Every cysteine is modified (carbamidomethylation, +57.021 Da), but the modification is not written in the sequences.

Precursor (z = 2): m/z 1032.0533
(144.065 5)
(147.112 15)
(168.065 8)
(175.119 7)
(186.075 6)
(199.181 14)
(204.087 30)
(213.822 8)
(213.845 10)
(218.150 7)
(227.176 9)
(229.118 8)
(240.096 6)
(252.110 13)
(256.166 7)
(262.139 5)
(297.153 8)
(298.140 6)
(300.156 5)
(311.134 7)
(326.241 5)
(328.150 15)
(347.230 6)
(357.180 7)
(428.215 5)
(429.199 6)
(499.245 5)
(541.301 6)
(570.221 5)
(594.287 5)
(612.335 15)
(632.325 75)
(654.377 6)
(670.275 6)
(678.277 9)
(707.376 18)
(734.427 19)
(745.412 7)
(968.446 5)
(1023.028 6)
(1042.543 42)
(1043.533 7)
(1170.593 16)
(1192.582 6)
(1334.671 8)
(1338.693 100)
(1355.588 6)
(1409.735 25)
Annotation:
| m/z | ion |
|---|---|
| 147.11 | y1 |
| 262.14 | y2 |
| 632.33 | y6 |
| 745.41 | y7 |
| 1042.54 | y10 |
| 1170.59 | y12 |
| 1338.69 | y14 |
| 1409.74 | y15 |
| 227.18 | b2 |
| 326.24 | b3 |
| 654.38 | b6 |
| 199.18 | a2 |
| 229.12 | internal VE |
| 297.15 | internal APAG |
| 298.14 | internal APE |
| 428.22 | internal VEQA |
Assignment: IIVEQAAPAGAPEALPSSVDK
Match probability: 99%
Lower-ranked matches: none
Modified residues: none
Molecular formula: C91H151N23O31
Theoretical neutral mass: 2062.0946 Da
Intensity explained: 55%
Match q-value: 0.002
Protein: Inorganic pyrophosphatase (DPMN_024284, A0A9D4LPG1)
Location: 263-283
Observed mass: 2062.092 Da

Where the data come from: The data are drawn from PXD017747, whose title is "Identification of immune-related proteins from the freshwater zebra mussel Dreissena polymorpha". organism=Dreissena polymorpha. The peptides come from proteins digested with trypsin. Instrument for these spectra: Q Exactive HF.